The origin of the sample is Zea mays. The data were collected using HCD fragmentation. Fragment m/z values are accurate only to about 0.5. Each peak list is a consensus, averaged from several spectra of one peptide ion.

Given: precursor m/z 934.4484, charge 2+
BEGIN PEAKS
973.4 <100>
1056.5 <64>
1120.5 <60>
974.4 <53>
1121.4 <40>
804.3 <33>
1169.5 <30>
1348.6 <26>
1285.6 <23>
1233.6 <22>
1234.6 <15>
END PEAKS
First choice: LVGSYDIM[Oxidation]GINYYTSR - fairly confident, 90%
PTMs: oxidation on M8
Formula: C83H126N20O27S
Explained intensity: 68%
Backbone bonds with an ion: 4 of 15
Residues the ladder does not order: L1-Y5, G9-R16
Peak labels: y8 973.4; y9 1120.5; y8 iso1 974.4; y9 iso1 1121.4; y11 1348.6; y10 1233.6; y10 iso1 1234.6